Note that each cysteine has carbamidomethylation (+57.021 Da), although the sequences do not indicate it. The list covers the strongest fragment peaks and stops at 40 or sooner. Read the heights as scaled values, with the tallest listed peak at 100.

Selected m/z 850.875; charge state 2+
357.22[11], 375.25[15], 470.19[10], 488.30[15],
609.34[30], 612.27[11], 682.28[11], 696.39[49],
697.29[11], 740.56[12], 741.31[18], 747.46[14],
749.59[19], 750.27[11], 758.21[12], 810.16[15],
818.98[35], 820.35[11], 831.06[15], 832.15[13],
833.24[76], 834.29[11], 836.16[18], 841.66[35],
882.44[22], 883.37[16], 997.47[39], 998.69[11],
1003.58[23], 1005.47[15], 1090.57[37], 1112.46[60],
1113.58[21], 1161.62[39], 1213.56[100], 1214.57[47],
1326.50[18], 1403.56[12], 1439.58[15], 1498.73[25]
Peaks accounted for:
y5 609.34
y6 +S 696.39
y7 +W 882.44
y8 +D 997.47
y9 +D 1112.46
y10 +T 1213.56
y13 +GDI 1498.73
b5 488.30
b9 1005.47
b12 +SSM(ox) 1326.50
b13 +I 1439.58
b5-H2O 470.19
y3-H2O or b4-H2O 357.22
y3 or b4 375.25
precursor-H2O^2 841.66
y6 isotope 697.29
y7 isotope 883.37
y9 isotope 1113.58
y10 isotope 1214.57
Peptide call: TTGDITDDWSSM(ox)ISR
Estimated probability: 99%
Modifications: oxidation on M12; Theoretical neutral mass: 1699.7359 Da; Bond coverage: 9 of 14; Measured neutral mass: 1699.735 Da; Residues the ladder does not order: G3-I5, S11-M12, S14-R15

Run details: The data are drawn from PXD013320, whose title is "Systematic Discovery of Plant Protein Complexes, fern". The sample under study is from Ceratopteris richardii. Experimental condition: run type: fraction series; material: frond extract; extract: native extract, size exclusion chromatography. Protease for the digest: trypsin. Analysis was carried out on Orbitrap Fusion. Low-resolution MS/MS; allow 0.5 m/z on fragment masses.